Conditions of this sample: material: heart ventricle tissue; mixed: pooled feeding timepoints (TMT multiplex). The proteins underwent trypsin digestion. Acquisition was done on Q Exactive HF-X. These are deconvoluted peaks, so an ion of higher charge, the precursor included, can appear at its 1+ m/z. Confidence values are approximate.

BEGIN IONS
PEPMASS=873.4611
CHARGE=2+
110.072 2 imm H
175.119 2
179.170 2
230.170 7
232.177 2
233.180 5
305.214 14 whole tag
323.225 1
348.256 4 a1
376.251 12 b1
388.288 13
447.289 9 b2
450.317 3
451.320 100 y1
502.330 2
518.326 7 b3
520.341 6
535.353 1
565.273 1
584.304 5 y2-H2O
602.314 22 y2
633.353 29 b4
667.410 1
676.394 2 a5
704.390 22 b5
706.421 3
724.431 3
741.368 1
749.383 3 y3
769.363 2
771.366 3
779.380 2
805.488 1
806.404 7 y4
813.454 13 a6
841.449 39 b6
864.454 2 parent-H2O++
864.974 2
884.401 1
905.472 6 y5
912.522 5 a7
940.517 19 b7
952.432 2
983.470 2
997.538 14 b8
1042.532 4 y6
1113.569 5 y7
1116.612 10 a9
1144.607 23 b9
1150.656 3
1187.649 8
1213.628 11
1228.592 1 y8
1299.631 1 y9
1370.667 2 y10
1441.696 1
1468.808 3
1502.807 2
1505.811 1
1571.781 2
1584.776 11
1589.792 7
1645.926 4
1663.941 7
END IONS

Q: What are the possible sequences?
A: (+304.21)-AAADAHVGFC(+47.98)K(+304.21)
Confidence: highly likely

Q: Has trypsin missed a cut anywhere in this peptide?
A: No missed cleavages.

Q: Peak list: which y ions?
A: y1, y2, y3, y4, y5, y6, y7, y8, y9 and y10.

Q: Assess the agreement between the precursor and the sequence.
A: The calculated m/z is 873.4605, so the error is +0.7 ppm.

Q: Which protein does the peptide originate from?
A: Alpha-2-HS-glycoprotein (AHSG, A0A9F2WAQ5), residues 220 to 230.